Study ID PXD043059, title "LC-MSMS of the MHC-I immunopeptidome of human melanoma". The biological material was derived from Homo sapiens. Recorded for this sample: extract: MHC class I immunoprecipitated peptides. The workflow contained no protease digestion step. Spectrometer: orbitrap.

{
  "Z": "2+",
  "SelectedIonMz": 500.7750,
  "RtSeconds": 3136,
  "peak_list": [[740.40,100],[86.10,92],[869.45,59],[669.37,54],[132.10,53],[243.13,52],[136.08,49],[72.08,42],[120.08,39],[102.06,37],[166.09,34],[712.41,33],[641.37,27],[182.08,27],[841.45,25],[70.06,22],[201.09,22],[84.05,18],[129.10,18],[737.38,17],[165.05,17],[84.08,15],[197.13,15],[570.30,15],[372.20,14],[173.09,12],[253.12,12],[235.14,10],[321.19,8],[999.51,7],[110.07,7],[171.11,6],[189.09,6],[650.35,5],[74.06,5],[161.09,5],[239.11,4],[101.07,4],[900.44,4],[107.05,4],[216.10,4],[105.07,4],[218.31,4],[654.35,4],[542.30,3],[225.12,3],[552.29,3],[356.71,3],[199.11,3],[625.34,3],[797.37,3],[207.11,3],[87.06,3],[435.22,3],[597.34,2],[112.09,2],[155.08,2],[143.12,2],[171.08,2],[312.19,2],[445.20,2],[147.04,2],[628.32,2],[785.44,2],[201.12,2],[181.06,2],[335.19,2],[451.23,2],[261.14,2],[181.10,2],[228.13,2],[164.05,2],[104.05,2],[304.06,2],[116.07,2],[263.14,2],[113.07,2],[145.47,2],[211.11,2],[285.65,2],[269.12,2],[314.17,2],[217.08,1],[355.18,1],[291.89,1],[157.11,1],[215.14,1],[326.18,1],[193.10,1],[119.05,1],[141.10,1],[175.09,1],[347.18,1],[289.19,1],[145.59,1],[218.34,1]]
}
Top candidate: SQRPTVAEL
Confidence in the match: 0.98
Precursor mass error: +0.5 ppm
Share of listed intensity explained: 66%
Cleavages seen: 6 of 8
Source protein: Phosphatase and actin regulator 4 (PHACTR4, Q8IZ21)
Organism: Homo sapiens
Order not shown by the fragments: S1-Q2, P4-T5
Identified fragments: 132.10 [y1], 261.14 [y2], 785.44 [y7], 216.10 [b2], 372.20 [b3], 570.30 [b5], 285.65 [b5++], 669.37 [b6], 335.19 [b6++], 740.40 [b7], 869.45 [b8], 435.22 [b8++], 243.13 [y2-H2O], 314.17 [y3-H2O], 451.23 [b4-H2O], 552.29 [b5-H2O], 326.18 [b6-H2O++], 542.30 [a5], 641.37 [a6], 712.41 [a7], 841.45 [a8], 143.12 [internal VA-CO], 171.11 [internal VA], 173.09 [internal AE-CO], 181.10 [internal PT-H2O], 199.11 [internal PT], 201.09 [internal AE], 201.12 [internal TV], 70.06 [imm P], 72.08 [imm V], 74.06 [imm T], 84.05 [imm E-H2O], 86.10 [imm L/I], 101.07 [imm Q], 102.06 [imm E], 112.09 [imm R-NH3]